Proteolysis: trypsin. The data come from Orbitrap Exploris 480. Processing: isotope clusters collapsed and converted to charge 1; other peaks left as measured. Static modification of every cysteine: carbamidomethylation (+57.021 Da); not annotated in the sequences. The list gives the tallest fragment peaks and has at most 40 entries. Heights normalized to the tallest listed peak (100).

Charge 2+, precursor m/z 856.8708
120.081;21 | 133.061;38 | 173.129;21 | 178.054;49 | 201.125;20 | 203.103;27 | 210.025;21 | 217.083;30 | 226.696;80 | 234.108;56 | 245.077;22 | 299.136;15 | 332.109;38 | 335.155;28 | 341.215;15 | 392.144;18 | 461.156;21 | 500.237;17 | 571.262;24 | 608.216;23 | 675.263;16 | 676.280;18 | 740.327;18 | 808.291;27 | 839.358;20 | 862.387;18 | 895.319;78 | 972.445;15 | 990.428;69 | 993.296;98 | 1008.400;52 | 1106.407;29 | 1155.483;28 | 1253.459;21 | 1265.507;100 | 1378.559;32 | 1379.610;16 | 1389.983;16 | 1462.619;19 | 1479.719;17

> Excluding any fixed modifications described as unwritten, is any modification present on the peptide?
No modifications to list.

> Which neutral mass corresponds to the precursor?
1711.727 Da [(m/z − 1.00728) × 2].

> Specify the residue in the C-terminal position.
N = asparagine.

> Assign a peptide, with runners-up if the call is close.
1. FSHQASGFQCDLTTN, probability 99%

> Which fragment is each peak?
mz,ion
120.081,immonium F
133.061,y1
217.083,y2-NH3
234.108,y2
335.155,y3
571.262,b5
740.327,b13++
862.387,b8
972.445,b9-H2O
990.428,b9
1265.507,b11
1378.559,b12
1462.619,b13-NH3

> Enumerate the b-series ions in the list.
b5, b8, b9, b11, b12 and b13.

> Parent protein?
Poly(A) RNA polymerase, mitochondrial (MTPAP, Q9NVV4), residues 315 to 329.

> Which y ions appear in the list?
y1, y2 and y3.